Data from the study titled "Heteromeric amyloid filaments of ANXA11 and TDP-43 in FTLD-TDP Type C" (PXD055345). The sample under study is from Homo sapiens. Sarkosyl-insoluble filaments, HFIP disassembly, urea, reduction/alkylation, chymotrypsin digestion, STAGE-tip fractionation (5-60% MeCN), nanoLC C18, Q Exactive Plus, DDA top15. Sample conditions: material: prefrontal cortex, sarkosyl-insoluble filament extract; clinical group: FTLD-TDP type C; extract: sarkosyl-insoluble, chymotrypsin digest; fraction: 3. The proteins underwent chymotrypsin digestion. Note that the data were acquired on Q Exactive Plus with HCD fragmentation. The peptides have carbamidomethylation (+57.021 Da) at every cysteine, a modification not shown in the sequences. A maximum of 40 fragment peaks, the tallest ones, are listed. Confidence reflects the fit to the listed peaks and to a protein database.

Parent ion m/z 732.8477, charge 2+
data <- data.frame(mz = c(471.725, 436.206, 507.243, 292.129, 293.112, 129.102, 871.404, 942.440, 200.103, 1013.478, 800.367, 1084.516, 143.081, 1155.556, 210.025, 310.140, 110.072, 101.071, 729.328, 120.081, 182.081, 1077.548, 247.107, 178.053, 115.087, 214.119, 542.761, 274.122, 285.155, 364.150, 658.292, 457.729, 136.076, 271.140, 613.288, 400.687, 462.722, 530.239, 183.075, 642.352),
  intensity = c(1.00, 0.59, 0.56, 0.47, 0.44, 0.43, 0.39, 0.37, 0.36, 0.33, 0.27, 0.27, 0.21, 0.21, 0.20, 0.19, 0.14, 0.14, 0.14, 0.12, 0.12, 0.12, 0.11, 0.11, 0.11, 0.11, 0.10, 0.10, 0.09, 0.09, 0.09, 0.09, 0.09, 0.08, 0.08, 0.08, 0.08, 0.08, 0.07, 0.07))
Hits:
* GFTHSGAAAAAAAAQY, 0.99
Formula: C64H93N19O21
Precursor error: +1.0 ppm
Bond coverage: 10 of 15
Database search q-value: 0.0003
From protein: Zinc finger RNA-binding protein (ZFR, Q96KR1)
Protein positions: 30-45
Protein's organism: Homo sapiens
Precursor neutral mass: 1463.681 Da
Order taken from the database: G1-S5, G6-A7
Peak labels: 471.725: b11(2+) | 436.206: b10(2+) | 507.243: b12(2+) | 292.129: y2-H2O | 293.112: y2-NH3 | 871.404: b10 | 942.440: b11 | 200.103: int(AQ) | 1013.478: b12 | 800.367: b9 | 1084.516: b13 | 143.081: int(AA) | 1155.556: b14 | 310.140: y2 | 110.072: immonium H | 101.071: immonium Q | 729.328: b8 | 120.081: immonium F | 182.081: y1 | 115.087: int(AA-CO) | 214.119: int(AAA) | 542.761: b13(2+) | 285.155: int(AAAA) | 364.150: y3-NH3 | 658.292: b7 | 136.076: immonium Y | 271.140: int(AAQ) | 400.687: b9(2+) | 462.722: b11-H2O(2+) | 530.239: b5